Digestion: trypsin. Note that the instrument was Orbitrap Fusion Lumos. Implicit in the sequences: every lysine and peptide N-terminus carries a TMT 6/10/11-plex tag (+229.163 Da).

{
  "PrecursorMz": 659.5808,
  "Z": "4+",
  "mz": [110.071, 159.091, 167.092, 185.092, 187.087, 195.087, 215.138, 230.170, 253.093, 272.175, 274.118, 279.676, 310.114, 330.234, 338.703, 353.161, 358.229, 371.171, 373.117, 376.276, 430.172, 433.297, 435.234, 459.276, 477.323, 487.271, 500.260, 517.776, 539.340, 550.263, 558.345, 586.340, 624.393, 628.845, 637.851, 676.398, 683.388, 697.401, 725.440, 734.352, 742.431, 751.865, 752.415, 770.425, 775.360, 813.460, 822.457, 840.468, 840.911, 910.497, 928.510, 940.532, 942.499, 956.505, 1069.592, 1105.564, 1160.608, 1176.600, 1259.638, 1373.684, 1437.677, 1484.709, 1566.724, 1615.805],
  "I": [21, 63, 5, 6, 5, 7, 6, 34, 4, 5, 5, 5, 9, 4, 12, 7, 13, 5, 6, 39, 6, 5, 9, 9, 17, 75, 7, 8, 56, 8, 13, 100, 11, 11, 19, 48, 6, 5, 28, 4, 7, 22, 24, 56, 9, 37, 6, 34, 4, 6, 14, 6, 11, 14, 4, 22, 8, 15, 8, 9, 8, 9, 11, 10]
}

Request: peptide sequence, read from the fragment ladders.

Given a precursor m/z of 659.5808 and a charge of 4+, the neutral mass equals 2634.294 Da.

y ladder (C-terminus first), start = water + proton (19.018):
y1 376.276: +357.258 = K(+229.16)
y2 539.340: +163.064 = Y
y3 676.398: +137.058 = H
y4 813.460: +137.062 = H
y5 942.499: +129.039 = E
y6 1105.564: +163.065 = Y
y7 1176.600: +71.036 = A
y9 1437.677: +261.077 = a gap consistent with M(+15.99) + N
y10 1566.724: +129.047 = E
From the last y ion up to MH+: 1068.58 = a gap that this step does not resolve

b series, N-terminal end first, starting from the mass of a proton (1.007):
b1 358.229: +357.222 = Q with the terminal +229.16
b2 487.271: +129.042 = E
b3 586.340: +99.069 = V
b4 683.388: +97.048 = P
b5 770.425: +87.037 = S
b6 956.505: +186.080 = W
b7 1069.592: +113.087 = L/I

That gives QEVPSWLE<261.077>AYEHHYK; these steps do not settle the rest. L stands for leucine or isoleucine, which have the same mass.

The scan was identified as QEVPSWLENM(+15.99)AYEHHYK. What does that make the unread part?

- NM(+15.99): calculated 261.078, observed 261.077
The peptide's calculated mass is 2634.294 Da.

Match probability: 99%
Fragment ions:
376.276	y1
539.340	y2
676.398	y3
338.703	y3²⁺
813.460	y4
942.499	y5
1105.564	y6
1176.600	y7
1437.677	y9
1566.724	y10
358.229	b1
487.271	b2
586.340	b3
683.388	b4
770.425	b5
956.505	b6
1069.592	b7
1259.638	y8-CH4SO
1373.684	y9-CH4SO
1615.805	y11-CH4SO
752.415	b5-H2O
330.234	a1
459.276	a2
558.345	a3
742.431	a5
928.510	a6
185.092	internal PS
274.118	internal SW
353.161	internal PSW-H2O
371.171	internal PSW
430.172	internal YEH
110.071	imm(H)
159.091	imm(W)
230.170	whole tag